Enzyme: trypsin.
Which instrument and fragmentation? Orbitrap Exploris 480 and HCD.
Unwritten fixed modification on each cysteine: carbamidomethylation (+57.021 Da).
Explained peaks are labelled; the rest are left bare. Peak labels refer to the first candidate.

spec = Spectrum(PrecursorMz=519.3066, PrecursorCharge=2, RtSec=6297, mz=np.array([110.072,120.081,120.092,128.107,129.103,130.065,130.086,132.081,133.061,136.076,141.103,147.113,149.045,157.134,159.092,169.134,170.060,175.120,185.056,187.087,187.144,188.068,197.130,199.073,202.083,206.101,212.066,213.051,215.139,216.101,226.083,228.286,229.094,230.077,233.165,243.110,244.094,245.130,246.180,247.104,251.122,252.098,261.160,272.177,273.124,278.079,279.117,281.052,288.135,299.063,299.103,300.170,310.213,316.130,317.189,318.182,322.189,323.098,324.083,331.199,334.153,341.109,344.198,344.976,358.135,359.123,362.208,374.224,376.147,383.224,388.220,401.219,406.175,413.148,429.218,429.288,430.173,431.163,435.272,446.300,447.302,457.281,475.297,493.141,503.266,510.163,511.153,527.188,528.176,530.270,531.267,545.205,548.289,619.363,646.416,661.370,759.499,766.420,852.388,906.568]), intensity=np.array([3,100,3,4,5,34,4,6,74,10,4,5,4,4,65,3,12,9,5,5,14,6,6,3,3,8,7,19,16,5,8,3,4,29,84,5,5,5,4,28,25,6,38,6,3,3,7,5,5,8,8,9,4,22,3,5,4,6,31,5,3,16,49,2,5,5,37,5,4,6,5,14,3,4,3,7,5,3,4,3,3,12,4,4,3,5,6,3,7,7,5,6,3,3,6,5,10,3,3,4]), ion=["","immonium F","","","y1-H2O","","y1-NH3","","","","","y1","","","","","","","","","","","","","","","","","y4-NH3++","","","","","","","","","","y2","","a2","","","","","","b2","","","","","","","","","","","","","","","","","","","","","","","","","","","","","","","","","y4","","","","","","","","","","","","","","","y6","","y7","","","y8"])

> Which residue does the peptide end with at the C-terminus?
The residue is lysine (K).

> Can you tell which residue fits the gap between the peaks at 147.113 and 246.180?
The step is 99.067; valine (V) has residue mass 99.068 and matches it.

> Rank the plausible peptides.
MFLSLSIVK
Probability correct: 0.99